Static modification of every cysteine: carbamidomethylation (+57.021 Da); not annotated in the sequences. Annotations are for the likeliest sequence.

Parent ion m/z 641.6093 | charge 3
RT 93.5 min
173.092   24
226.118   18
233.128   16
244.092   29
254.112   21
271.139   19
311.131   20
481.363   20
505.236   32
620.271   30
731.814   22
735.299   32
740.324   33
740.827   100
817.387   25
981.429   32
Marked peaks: {"a2+": 173.092, "internal EN": 244.092, "b3-H2O+": 254.112, "b4-H2O+": 311.131, "y4+": 505.236, "y5+": 620.271, "y12-NH3++": 731.814, "y6+": 735.299, "y12++": 740.324, "y8+": 981.429}
Call: EAAGDPYTHFVDDENSR
Confidence: 0.90
Modified residues: none | Explained intensity: 58% | Bonds covered: 5 of 16 | Source protein: Probable D-serine dehydratase (dsdA, Q9HYN9) | Protein's organism: Pseudomonas aeruginosa

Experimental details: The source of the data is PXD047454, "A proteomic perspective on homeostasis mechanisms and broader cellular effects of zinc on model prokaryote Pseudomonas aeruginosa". This one is from Pseudomonas aeruginosa PAO1. Experimental condition: material: cells; medium: M9 minimal medium; time: 16 h (mid-log phase). Digestion was done with trypsin. Instrument of acquisition: Q Exactive.